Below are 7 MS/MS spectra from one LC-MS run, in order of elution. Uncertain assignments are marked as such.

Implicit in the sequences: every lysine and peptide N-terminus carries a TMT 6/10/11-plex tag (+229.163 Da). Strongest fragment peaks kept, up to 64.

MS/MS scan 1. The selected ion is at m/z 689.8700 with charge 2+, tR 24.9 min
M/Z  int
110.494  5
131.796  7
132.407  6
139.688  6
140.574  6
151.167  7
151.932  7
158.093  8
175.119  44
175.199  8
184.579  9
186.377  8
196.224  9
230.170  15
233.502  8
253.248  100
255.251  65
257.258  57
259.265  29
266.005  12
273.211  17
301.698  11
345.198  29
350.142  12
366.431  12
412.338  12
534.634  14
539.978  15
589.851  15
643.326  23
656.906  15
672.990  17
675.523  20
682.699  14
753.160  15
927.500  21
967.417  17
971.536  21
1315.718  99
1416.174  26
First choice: none found

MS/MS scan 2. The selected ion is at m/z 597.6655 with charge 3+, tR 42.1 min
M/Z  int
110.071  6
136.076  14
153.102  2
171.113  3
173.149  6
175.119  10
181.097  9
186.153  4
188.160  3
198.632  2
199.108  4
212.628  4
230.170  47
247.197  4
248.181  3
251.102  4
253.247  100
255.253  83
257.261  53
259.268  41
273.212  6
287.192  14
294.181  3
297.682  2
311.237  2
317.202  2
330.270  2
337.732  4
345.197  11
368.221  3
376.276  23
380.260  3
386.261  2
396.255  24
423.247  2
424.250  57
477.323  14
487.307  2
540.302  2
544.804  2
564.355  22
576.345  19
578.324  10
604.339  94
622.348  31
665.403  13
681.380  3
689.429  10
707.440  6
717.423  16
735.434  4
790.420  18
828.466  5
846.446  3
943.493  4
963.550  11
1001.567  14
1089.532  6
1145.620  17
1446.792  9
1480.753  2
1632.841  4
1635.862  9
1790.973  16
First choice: not identified
Some peaks fit a peptide that may have been co-isolated: GHPTLIDYTSTK [z=3] - y1 376.276, b2 424.250, y2 477.323, y3 564.355, b4 622.348, y4 665.403, b5 735.434, y5 828.466, y6 943.493, b7 963.550

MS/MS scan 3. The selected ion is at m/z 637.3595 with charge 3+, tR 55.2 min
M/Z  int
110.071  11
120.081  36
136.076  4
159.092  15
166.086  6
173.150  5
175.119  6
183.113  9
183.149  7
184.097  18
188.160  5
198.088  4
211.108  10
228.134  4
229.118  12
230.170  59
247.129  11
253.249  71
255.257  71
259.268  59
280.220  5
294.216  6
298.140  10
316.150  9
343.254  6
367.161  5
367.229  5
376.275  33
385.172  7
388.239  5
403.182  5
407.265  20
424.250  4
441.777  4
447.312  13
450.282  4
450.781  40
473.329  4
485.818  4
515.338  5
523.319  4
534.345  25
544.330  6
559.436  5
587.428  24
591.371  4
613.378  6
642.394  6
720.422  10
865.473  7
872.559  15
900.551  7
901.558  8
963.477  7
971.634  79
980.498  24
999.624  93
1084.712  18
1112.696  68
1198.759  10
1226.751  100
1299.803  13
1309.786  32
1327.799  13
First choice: HGVDLNDPLWSAK (0.90)
Ion assignments:
  110.071 immonium H
  159.092 immonium W
  230.170 tag ion
  367.229 b1
  376.275 y1
  424.250 b2
  447.312 y2
  523.319 b3
  534.345 y3
  720.422 y4
  865.473 b6
  963.477 b7-17
  980.498 b7

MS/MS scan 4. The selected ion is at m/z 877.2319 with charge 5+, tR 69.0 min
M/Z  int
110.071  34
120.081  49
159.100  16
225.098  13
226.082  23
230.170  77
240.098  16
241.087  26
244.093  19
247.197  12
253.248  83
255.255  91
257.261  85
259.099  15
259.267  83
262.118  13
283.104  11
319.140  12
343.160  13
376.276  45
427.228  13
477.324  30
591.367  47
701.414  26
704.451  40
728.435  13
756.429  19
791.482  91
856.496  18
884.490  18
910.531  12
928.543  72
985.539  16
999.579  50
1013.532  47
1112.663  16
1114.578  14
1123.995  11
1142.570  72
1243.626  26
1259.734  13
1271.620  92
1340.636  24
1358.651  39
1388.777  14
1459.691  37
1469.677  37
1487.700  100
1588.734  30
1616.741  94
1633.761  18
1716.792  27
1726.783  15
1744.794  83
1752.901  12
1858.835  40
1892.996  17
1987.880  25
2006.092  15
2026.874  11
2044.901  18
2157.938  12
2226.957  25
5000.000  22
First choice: no reliable match

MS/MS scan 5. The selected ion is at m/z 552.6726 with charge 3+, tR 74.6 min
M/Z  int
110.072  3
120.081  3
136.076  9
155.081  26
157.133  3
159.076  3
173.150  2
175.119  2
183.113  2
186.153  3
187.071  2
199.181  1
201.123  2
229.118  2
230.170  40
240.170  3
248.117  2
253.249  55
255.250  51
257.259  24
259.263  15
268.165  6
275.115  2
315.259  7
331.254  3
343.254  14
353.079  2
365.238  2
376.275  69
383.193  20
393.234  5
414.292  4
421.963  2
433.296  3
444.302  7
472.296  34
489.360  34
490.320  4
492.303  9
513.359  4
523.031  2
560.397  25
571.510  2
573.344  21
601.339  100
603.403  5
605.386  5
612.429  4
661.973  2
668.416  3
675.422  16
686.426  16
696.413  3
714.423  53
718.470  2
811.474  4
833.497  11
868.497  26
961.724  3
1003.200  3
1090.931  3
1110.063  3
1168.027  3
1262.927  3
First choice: LEELPGLDALK (0.99)
Ion assignments:
  155.081 internal PG
  159.076 internal DA-28
  187.071 internal DA
  201.123 internal LD-28
  229.118 internal LD
  230.170 tag ion
  268.165 internal LPG
  315.259 a1
  343.254 b1
  376.275 y1
  383.193 internal PGLD
  444.302 a2
  472.296 b2
  489.360 y2
  560.397 y3
  573.344 a3
  601.339 b3
  675.422 y4
  686.426 a4
  696.413 b4-18
  714.423 b4
  811.474 b5
  868.497 b6

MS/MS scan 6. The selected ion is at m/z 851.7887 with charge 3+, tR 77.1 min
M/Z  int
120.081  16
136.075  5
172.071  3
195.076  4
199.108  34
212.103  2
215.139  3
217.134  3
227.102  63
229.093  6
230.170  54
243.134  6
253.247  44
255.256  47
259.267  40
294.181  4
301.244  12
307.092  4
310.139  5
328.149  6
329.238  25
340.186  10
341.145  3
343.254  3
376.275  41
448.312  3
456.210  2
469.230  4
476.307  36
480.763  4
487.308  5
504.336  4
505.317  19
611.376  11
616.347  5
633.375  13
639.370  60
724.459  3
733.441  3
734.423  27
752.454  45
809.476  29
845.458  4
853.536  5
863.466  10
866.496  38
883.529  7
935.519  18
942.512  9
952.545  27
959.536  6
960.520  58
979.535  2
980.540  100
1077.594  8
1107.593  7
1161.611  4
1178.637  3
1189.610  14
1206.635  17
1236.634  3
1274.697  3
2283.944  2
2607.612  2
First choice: none found
Some peaks fit a peptide that may have been co-isolated: VFYLGGNPEIEFPETQEK [z=3] - y1 376.275, b2 476.307, y2 505.317, y3 633.375, b3 639.370, y4 734.423, b4 752.454, b5 809.476, y5 863.466, b6 866.496, y6 960.520, b7 980.540, b8 1077.594, y7 1107.593, b9 1206.635, y8 1236.634

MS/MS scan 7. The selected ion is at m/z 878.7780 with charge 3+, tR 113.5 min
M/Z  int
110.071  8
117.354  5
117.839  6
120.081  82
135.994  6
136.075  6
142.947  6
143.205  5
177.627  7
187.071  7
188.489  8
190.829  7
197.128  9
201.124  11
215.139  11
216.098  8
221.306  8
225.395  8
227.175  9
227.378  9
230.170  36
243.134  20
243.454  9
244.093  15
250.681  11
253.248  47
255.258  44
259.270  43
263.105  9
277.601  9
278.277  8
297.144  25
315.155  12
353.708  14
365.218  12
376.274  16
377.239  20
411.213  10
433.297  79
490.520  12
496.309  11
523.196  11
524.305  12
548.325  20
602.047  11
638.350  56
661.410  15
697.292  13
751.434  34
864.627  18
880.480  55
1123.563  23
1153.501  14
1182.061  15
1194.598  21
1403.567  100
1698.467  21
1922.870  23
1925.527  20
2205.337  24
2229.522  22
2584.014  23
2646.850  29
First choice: unknown

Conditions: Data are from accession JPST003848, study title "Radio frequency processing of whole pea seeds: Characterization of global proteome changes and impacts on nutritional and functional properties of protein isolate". The sample was sourced from Lathyrus oleraceus subsp. oleraceus. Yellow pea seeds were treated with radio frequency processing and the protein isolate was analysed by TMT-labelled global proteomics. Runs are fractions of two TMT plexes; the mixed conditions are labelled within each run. The sample: material: seed protein isolate. Protein cleavage by trypsin. Analysis was carried out on Q Exactive.